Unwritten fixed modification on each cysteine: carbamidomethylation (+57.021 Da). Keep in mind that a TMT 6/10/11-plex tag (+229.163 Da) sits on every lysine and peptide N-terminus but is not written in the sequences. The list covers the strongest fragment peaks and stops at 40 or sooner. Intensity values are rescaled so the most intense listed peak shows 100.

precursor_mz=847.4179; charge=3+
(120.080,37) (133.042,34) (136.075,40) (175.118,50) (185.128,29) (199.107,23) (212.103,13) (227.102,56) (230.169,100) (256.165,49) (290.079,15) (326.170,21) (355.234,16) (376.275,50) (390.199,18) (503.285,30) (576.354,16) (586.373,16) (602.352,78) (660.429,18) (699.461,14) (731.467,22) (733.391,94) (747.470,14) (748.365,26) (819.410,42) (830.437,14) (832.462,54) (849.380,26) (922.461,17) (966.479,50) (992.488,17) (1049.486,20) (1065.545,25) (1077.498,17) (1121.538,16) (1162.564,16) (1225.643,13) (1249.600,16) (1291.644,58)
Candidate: CIVMVCEQPEVFASACALAR, near certain, 99%
Mods: only the fixed ones
Molecular formula: C105[13C]4H179N28[15N]O32S4
Theoretical neutral mass: 2539.2258 Da
Matched intensity: 71%
Bonds covered: 12 of 19
From protein: Probable aminopeptidase NPEPL1 (NPEPL1, Q8NDH3)
Residues: 110-129
Organism: Homo sapiens
Residues the ladder does not order: P9-E10, A13-A19
Fragment annotation:
(120.080,37) [imm(F)] (133.042,34) [imm(C(cam))] (136.075,40) [none] (175.118,50) [y1] (185.128,29) [internal AL] (199.107,23) [internal PE-CO] (212.103,13) [none] (227.102,56) [internal PE] (230.169,100) [whole tag] (256.165,49) [internal ALA] (290.079,15) [internal CE] (326.170,21) [internal PEV] (355.234,16) [none] (376.275,50) [none] (390.199,18) [b1] (503.285,30) [b2] (576.354,16) [none] (586.373,16) [none] (602.352,78) [b3] (660.429,18) [none] (699.461,14) [none] (731.467,22) [none] (733.391,94) [b4] (747.470,14) [none] (748.365,26) [none] (819.410,42) [y8] (830.437,14) [none] (832.462,54) [b5] (849.380,26) [none] (922.461,17) [none] (966.479,50) [y9] (992.488,17) [b6] (1049.486,20) [none] (1065.545,25) [y10] (1077.498,17) [none] (1121.538,16) [b7] (1162.564,16) [none] (1225.643,13) [none] (1249.600,16) [b8] (1291.644,58) [y12]

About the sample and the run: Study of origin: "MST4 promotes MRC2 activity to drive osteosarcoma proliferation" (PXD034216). Source species: Homo sapiens. Sample conditions: strain: SaOS-2; material: osteosarcoma cells; tmt mix: MST4 overexpression and empty vector control, three replicates each. Protein digestion was performed with trypsin. Run on Orbitrap Fusion, fragmented with HCD.